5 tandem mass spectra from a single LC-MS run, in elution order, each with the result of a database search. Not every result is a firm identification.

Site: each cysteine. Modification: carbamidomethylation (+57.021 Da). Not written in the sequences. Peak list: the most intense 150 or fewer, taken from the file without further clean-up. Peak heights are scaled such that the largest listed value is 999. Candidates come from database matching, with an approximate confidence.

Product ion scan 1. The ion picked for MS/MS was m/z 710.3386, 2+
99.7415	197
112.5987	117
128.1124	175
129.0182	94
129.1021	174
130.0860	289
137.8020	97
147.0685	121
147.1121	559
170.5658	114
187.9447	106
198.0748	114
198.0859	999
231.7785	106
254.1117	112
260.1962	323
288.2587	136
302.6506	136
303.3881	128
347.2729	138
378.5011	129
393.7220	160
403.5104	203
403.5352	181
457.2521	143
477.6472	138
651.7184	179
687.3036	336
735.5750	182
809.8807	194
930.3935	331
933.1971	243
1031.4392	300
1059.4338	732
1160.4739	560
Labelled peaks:
mz,ion
129.1021,y1-H2O
130.0860,y1-NH3
147.1121,y1
260.1962,y2
457.2521,b4
687.3036,b6
930.3935,b8
1031.4392,a9
1059.4338,b9
1160.4739,b10
Possible sequences:
1. SNRVDDNEETLK (confidence 0.99)

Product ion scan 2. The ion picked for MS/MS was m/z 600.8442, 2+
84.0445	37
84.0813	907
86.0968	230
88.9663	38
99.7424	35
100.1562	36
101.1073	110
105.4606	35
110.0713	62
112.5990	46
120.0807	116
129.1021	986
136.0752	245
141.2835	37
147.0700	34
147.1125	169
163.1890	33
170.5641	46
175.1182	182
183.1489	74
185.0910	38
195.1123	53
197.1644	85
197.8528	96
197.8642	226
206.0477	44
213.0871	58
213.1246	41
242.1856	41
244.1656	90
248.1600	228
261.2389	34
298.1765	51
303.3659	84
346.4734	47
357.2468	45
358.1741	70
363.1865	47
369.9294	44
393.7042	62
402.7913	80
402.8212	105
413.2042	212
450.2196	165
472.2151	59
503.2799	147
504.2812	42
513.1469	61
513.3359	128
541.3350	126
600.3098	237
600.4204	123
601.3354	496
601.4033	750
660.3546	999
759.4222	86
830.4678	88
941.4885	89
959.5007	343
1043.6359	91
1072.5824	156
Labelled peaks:
mz,ion
84.0445,imm(E-H2O)
84.0813,imm(K-NH3)
86.0968,imm(L/I)
101.1073,a1
129.1021,y1-H2O
147.1125,y1
242.1856,b2
248.1600,y2
298.1765,internal PIS
363.1865,y3
413.2042,internal PISD
450.2196,y4
513.3359,a5
541.3350,b5
660.3546,y6
759.4222,y7
830.4678,y8
941.4885,y9-H2O
959.5007,y9
1072.5824,y10
Possible sequences:
1. KIEAVPISDTK (confidence 0.99)

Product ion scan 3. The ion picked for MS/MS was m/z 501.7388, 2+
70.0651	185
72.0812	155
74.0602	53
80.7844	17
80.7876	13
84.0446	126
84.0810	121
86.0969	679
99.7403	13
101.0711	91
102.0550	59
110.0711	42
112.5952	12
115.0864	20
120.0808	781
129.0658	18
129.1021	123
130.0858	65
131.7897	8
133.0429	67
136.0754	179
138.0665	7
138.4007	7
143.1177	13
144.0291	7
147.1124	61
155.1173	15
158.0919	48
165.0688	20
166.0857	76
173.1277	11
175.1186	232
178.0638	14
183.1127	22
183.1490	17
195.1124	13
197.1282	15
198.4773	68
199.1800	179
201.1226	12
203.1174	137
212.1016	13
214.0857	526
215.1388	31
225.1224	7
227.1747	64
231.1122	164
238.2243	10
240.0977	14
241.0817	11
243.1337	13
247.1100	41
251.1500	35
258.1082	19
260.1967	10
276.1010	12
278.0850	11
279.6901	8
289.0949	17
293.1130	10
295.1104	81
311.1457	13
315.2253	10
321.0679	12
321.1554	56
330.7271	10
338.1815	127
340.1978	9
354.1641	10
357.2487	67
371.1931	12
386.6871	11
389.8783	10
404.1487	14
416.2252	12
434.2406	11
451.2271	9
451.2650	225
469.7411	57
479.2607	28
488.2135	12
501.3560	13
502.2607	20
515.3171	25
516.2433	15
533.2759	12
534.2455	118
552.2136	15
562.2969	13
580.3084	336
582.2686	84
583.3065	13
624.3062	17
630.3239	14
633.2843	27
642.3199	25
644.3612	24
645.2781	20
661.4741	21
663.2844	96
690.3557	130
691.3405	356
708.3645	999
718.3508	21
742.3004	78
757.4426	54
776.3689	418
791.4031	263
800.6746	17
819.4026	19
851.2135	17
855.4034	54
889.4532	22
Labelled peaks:
mz,ion
84.0446,imm(E-H2O)
86.0969,imm(L/I)
101.0711,imm(Q)
102.0550,imm(E)
120.0808,imm(F)
136.0754,imm(Y)
158.0919,y1-NH3
175.1186,y1
215.1388,internal EL-CO
225.1224,internal EL-H2O
231.1122,b2-CH4SO
240.0977,internal QE-H2O
243.1337,internal EL
258.1082,internal QE
276.1010,internal M[Oxidation]Q
295.1104,b2
321.1554,y2-NH3
338.1815,y2
371.1931,internal QEL
434.2406,y3-NH3
451.2650,y3
469.7411,precursor-CH4SO²⁺
488.2135,b4-CH4SO
552.2136,b4
562.2969,y4-H2O
580.3084,y4
690.3557,y5-H2O
691.3405,y5-NH3
708.3645,y5
791.4031,y6-CH4SO
855.4034,y6
Possible sequences:
1. FM[Oxidation]QELYR (confidence 0.99)
Probably co-isolated: VM[Oxidation]LESAPIK, charge 2, m/z 502.28; its peaks: y1 147.1124, b2 247.1100, y2 260.1967, y3 357.2487, y5 515.3171, y6 644.3612, y7 757.4426

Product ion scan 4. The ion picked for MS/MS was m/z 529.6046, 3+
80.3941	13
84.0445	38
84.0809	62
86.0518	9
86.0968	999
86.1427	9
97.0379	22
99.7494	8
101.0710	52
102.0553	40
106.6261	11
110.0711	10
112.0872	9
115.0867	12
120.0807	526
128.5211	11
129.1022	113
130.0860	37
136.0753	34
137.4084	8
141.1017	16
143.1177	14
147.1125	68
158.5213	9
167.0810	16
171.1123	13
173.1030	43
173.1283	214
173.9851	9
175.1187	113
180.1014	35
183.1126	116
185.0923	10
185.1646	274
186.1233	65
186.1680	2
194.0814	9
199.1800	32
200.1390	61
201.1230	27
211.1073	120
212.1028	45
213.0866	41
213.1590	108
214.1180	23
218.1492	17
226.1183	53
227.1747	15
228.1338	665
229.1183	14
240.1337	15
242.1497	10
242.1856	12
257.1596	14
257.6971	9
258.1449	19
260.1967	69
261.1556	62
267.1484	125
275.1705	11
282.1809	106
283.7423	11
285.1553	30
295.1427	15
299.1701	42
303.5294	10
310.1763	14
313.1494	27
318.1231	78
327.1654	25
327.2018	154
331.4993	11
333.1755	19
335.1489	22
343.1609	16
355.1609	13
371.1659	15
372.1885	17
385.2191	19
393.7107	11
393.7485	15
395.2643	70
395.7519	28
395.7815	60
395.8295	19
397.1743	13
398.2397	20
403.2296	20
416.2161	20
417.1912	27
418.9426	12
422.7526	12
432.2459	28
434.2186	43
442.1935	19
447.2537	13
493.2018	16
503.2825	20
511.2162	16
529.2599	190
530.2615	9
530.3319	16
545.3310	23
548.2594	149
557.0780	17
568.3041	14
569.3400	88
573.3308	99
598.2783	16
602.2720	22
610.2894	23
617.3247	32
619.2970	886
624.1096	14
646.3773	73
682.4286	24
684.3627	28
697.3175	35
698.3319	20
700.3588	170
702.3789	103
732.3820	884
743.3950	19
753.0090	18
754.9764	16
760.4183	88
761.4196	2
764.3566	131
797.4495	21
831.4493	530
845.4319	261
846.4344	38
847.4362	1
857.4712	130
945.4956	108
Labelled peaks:
mz,ion
84.0445,imm(E-H2O)
84.0809,imm(K-NH3)
86.0968,imm(L/I)
101.0710,imm(Q)
102.0553,imm(E)
129.1022,y1-H2O
130.0860,y1-NH3
147.1125,y1
185.0923,a2
213.0866,b2
257.1596,y2-H2O
258.1449,y2-NH3
275.1705,y2
313.1494,a3
385.2191,y3-H2O
403.2296,y3
442.1935,b4
511.2162,b5-H2O
573.3308,y5
684.3627,y6-H2O
697.3175,b7-H2O
702.3789,y6
Possible sequences:
1. DPQTSVSAVEGLQQK (confidence 0.90)
Probably co-isolated: LNVLANVCR, charge 2, m/z 529.79; its peaks: y1 175.1187, b2 228.1338, b3 327.2018, y2 335.1489, y3 434.2186, y4 548.2594, y5 619.2970, y6 732.3820, y7 831.4493, y8 945.4956

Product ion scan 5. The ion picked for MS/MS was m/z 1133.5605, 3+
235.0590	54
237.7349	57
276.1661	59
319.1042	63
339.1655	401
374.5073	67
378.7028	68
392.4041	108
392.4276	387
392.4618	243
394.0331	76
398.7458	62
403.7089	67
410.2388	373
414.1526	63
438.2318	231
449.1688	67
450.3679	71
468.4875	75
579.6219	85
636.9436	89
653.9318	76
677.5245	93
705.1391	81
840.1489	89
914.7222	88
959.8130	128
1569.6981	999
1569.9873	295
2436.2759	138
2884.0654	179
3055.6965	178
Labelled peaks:
mz,ion
276.1661,y2
339.1655,b3
410.2388,a4
438.2318,b4
Possible sequences:
1. [Gln->pyro-Glu]-QINVIPEGIQQETTLSDIVCLNEQQTTSTR (confidence 0.60)

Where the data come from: Species of origin: Schistosoma mansoni. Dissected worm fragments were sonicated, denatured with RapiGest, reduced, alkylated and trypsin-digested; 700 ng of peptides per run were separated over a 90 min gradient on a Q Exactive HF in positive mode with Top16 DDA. Conditions of this sample: material: esophageal fragment of adult worm; time: adult, 45 days after mouse infection. Cleavage enzyme: trypsin. Which instrument? Q Exactive HF.